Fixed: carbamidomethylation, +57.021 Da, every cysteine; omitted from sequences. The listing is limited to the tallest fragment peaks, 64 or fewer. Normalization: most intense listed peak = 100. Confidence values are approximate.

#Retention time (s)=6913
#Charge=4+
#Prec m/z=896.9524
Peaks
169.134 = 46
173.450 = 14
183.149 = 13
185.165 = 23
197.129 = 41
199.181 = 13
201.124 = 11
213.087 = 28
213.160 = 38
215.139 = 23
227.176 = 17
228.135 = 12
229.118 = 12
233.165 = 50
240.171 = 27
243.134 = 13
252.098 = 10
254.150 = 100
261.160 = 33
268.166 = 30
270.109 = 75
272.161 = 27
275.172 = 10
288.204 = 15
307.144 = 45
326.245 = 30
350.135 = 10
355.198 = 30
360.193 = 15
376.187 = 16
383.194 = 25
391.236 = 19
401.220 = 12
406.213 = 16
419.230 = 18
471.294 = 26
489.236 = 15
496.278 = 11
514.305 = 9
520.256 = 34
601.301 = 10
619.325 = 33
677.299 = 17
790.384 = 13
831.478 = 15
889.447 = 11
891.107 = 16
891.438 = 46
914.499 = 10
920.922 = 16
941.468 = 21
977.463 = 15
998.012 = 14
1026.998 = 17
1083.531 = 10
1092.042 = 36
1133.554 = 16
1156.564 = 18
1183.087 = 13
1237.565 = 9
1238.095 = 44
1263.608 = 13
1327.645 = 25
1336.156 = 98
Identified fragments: y2+ 307.144; y3+ 406.213; y4+ 520.256; y5+ 619.325; y7+ 831.478; y16++ 941.468; y17++ 998.012; y19++ 1092.042; y20++ 1156.564; y21++ 1238.095; y23++ 1336.156; y23+++ 891.107; b3+ 272.161; b4+ 419.230; b9+ 914.499; y13-NH3++ 790.384; y19-NH3++ 1083.531; y23-NH3++ 1327.645; b3-H2O+ 254.150; b4-H2O+ 401.220; b5-H2O+ 514.305; a4+ 391.236; int PGI 268.166; int DPG 270.109; int YEG 350.135; int PVY 360.193; int FLD 376.187; int LDPG 383.194; int PVYE 489.236; int PVYEGM 677.299; y23+++ M+1 891.438
Peptide call: GTLFLDPGIPVYEGMIVGEHNRENDLVVNVCK [fairly high]
Mods: only the fixed ones
Elemental formula: C158H250N42O49S2
Calculated mass: 3583.7803 Da
Error: +0.0 ppm
Organism: Fusobacterium nucleatum
Precursor neutral mass: 3583.780 Da

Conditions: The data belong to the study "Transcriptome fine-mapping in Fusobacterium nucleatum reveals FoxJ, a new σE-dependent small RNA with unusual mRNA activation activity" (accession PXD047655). The sample was sourced from Fusobacterium nucleatum subsp. nucleatum ATCC 23726. Sample details: strain: ATCC 23726; material: cells; genome: NZ_CP028109.1. Protease for the digest: trypsin. Mass spectrometer Orbitrap Fusion, fragmentation HCD.